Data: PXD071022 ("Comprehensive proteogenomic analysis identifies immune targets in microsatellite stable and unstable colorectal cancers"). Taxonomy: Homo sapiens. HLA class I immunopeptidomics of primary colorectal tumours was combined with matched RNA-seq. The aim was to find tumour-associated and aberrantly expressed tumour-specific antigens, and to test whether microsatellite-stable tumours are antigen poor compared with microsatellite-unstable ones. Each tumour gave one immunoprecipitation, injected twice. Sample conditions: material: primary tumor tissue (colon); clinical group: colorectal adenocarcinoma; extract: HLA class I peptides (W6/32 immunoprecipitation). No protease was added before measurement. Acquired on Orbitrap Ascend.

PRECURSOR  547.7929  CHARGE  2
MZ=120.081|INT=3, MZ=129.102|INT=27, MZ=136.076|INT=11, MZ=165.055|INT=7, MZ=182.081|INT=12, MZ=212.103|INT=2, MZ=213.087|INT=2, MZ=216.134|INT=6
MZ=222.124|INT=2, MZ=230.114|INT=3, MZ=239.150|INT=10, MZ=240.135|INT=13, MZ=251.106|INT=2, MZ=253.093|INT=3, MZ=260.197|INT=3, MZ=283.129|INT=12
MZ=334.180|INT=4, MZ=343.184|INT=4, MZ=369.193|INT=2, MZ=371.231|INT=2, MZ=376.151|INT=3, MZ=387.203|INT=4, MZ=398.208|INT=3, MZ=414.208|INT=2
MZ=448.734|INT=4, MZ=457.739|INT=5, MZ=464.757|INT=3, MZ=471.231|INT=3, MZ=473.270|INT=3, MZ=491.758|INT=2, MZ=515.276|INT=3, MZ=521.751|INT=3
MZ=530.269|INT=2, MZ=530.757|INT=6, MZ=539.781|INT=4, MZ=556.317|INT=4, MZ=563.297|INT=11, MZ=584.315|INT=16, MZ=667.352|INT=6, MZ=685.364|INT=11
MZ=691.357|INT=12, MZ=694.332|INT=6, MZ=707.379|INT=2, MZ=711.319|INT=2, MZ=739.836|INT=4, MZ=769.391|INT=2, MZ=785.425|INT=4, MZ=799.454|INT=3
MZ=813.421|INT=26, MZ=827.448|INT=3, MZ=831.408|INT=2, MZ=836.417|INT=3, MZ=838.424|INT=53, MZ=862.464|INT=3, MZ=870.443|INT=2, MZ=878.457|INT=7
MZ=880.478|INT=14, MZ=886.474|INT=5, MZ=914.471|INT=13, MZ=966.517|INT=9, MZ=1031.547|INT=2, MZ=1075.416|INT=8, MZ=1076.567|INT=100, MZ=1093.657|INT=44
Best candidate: QKFQGRVTM
Confidence: confident
Modifications: none | Chemical formula: C47H79N15O13S | Share of listed intensity explained: 23% | Cleavages seen: 6 of 8 | Precursor neutral mass: 1093.571 Da | Residues the ladder does not order: G5-V7
Identified fragments:
* 120.081 = Imm-F
* 239.150 = b2-H2O
* 240.135 = b2-NH3
* 251.106 = y2
* 387.203 = b3-NH3
* 464.757 = b8-NH3^2
* 473.270 = b8^2
* 563.297 = y5
* 691.357 = y6
* 827.448 = b7-NH3
* 838.424 = y7
* 966.517 = y8
Further peaks fit a co-eluting peptide: RQEGLTQTY [z=2] - y1 182.081, y2 283.129, b3 414.208, b4 471.231, b5 584.315, b6 685.364, b7 813.421, b8 914.471